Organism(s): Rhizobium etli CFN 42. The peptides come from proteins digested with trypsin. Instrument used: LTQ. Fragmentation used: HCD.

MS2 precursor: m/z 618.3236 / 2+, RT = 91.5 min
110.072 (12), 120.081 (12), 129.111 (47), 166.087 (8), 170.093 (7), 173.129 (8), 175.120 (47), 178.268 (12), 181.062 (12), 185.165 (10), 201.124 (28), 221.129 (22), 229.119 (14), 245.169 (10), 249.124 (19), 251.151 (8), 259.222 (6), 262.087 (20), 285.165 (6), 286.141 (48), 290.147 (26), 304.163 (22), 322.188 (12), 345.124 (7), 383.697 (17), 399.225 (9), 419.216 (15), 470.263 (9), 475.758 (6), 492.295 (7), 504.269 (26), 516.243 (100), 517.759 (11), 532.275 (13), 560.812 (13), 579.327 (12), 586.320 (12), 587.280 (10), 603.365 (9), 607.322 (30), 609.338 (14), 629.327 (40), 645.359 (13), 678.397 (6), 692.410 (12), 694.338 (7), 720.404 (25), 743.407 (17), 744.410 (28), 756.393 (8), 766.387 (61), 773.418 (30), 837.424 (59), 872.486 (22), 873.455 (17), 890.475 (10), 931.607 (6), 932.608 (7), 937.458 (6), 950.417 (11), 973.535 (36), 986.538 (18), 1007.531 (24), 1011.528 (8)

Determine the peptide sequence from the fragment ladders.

The precursor ion (m/z 618.3236, charge 2+) has a neutral mass of 1234.633 Da.

Series: y; read from: C-terminus; start: water plus a proton (19.018):
y1 175.120: +156.102 = R
y2 290.147: +115.027 = D
y4 516.243: +226.096 = a mass that would fit E + P
y5 629.327: +113.084 = L/I
y6 766.387: +137.060 = H
y7 837.424: +71.037 = A
y9 1007.531: +170.107 = a mass that would fit A + V, or G + L/I
Subtract the last y ion from the whole peptide (MH+): 228.11 = a mass that would fit D + L/I, or E + V, or M + P

Series: b; read from: N-terminus; start: a proton (1.007):
b2 229.119: +228.112 = a mass that would fit D + L/I, or E + V, or M + P
b3 286.141: +57.022 = G
b4 399.225: +113.084 = L/I
b5 470.263: +71.038 = A
b6 607.322: +137.059 = H
b7 720.404: +113.082 = L/I

Together the steps give [gap 228.112]GLAHL[gap 226.096]DR, with each open stretch written as its mass. Mass does not tell L from I, so L stands for either.

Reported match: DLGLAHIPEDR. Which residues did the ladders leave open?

DL accounts for the 228.112 gap (calc. 228.111).
PE accounts for the 226.096 gap (calc. 226.095).
The peptide's calculated mass is 1234.631 Da.

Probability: 0.99
Peak assignments:
- 175.120: y1
- 290.147: y2
- 516.243: y4
- 629.327: y5
- 766.387: y6
- 383.697: y6++
- 837.424: y7
- 419.216: y7++
- 475.758: y8++
- 1007.531: y9
- 504.269: y9++
- 560.812: y10++
- 229.119: b2
- 286.141: b3
- 399.225: b4
- 470.263: b5
- 607.322: b6
- 304.163: b6++
- 720.404: b7
- 201.124: a2
- 579.327: a6
- 692.410: a7
- 251.151: HI internal
- 322.188: LAH internal
- 110.072: imm. H